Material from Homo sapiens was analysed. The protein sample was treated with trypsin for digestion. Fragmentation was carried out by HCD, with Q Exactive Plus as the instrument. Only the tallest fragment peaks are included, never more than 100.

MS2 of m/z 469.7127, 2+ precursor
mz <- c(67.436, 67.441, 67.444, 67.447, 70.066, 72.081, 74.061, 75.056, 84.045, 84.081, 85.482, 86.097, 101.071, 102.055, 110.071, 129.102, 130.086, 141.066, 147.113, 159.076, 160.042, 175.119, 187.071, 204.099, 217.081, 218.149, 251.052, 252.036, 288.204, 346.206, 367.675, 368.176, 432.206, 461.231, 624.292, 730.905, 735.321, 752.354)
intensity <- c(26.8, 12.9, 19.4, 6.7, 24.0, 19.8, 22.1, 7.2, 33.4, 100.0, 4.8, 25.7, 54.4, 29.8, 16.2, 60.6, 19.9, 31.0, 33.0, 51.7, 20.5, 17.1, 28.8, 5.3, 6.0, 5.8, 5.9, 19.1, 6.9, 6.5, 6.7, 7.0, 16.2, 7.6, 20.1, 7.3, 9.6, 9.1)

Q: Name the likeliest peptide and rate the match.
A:
#1 GEQYDQAK 0.99

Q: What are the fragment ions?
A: 84.081 -> imm. K-NH3, 129.102 -> y(1)-H2O, 101.071 -> imm. Q, 159.076 -> a(2), 84.045 -> imm. E-H2O, 147.113 -> y(1), 102.055 -> imm. E, 187.071 -> b(2), 624.292 -> y(5), 130.086 -> y(1)-NH3, 735.321 -> y(6)-NH3, 752.354 -> y(6), 461.231 -> y(4), 367.675 -> y(6)-H2O++, 346.206 -> y(3), 218.149 -> y(2)

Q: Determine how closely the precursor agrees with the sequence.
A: The theoretical m/z is 469.7143, which gives an error of -3.5 ppm.

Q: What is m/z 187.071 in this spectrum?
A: m/z 187.071 is labelled b(2), which refers to the first 2 residues (GE), charge 1+.

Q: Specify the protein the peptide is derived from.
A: CCR4-NOT transcription complex subunit 1 (CNOT1, A5YKK6), residues 549 to 556.